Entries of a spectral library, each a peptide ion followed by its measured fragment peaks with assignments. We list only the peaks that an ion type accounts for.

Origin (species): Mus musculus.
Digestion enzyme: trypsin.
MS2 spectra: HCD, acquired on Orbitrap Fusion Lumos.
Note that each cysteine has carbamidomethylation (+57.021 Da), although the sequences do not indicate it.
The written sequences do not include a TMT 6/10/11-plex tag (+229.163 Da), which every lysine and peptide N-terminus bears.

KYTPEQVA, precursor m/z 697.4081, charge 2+
189.123 4 y2
199.108 3 int(TP)
200.139 4 int(QV-CO)
227.103 6 int(PE)
228.134 2 int(QV)
230.170 15 whole tag
299.171 4 y3-H2O
355.161 14 int(PEQ)
454.230 3 int(PEQV)
456.209 2 int(TPEQ)
526.251 2 y5-NH3
539.321 88 b5 2+
543.277 4 y5
559.433 5 a1
587.428 23 b1
594.345 5 b6-H2O 2+
594.838 2 b6-NH3 2+
603.350 100 b6 2+
652.884 11 b7 2+
688.403 3 p-H2O 2+
688.895 8 p-NH3 2+
722.497 8 a2
750.491 18 b2
823.544 14 a3
833.528 5 b3-H2O
851.539 27 b3
1049.639 17 a5
1077.634 32 b5
1177.697 5 a6
1205.692 11 b6
Posterior probability: 98%